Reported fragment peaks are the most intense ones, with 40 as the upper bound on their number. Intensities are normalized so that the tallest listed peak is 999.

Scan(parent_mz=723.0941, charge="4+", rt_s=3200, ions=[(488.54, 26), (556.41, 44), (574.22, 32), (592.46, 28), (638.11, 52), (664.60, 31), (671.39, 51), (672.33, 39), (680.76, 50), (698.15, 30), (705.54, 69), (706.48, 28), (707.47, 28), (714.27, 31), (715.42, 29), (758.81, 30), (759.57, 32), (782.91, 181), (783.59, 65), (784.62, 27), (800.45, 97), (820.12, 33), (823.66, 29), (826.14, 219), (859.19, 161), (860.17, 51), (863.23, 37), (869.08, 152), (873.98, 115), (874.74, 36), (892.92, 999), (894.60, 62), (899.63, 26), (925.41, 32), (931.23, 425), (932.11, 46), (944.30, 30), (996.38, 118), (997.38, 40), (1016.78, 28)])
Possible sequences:
- VDAEEYPAKVAAELKDFNVEDYMDK	99%
Chemical formula: C128H193N29O45S
Calculated mass: 2888.3426 Da
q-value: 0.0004
Source protein: 3-oxoacyl-[acyl-carrier-protein] synthase 2 (fabF, O34340)
Species: Bacillus subtilis
Observed mass: 2888.347 Da
Residues the ladder does not order: P7-V10, E13-N18, Y22-K25
Labelled peaks: 892.92 = y23(3+) | 931.23 = y24(3+) | 826.14 = y21(3+) | 782.91 = y20(3+) | 859.19 = y14(2+) | 869.08 = y22(3+) | 996.38 = b18(2+) | 800.45 = y6 | 894.60 = y15(2+) | 671.39 = y5 | 556.41 = y4 | 823.66 = y13(2+) | 707.47 = b6

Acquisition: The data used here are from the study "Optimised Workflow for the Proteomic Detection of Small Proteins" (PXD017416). The sample material stems from Bacillus subtilis subsp. subtilis str. 168. The enzyme used for digestion was trypsin. MS/MS fragmentation: CID. MS2 resolution: low (0.5 m/z tolerance).